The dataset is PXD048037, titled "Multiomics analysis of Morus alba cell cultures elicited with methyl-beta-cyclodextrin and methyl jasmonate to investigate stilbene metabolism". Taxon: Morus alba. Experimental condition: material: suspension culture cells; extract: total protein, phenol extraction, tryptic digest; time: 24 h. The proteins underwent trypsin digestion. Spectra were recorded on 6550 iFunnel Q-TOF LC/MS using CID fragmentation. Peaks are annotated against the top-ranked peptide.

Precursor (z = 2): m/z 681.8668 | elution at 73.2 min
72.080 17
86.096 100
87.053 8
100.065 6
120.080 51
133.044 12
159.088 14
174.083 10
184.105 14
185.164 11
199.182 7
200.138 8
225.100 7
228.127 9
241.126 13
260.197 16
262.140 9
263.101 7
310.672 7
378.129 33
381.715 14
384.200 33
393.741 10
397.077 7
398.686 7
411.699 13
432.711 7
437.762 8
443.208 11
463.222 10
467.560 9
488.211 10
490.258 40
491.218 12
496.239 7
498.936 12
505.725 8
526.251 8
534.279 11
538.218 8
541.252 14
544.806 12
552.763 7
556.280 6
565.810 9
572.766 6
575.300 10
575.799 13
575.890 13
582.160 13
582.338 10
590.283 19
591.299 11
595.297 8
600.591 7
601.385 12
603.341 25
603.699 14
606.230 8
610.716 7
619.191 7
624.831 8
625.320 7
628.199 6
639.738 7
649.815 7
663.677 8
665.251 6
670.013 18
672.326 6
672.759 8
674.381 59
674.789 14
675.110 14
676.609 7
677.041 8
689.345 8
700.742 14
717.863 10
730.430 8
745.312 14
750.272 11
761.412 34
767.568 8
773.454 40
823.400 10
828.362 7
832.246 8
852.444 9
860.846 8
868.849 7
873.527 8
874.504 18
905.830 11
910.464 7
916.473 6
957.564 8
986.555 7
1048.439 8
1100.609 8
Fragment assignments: 490.26 -> y4 | 603.34 -> y5 +I | 674.38 -> y6 +A | 773.45 -> y7 +V | 263.10 -> b2 +FD | 378.13 -> b3 +D | 491.22 -> b4 +L | 590.28 -> b5 +V | 689.35 -> b6 +V | 443.21 -> int(DDLV) | 72.08 -> Imm-V | 86.10 -> Imm-L/I | 120.08 -> Imm-F
Assignment: FDDLVVAIDTVR
Confidence in the match: confident
Calculated mass: 1361.7191 Da
Precursor error: -0.0 ppm
Intensity explained: 33%
Cleavages seen: 7 of 11
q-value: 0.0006
From protein: Thioredoxin F-type (L484_015151, W9S6Z2)
Position in protein: 171-182
Neutral mass: 1361.719 Da
Residues the ladder does not order: F1-D2, D9-R12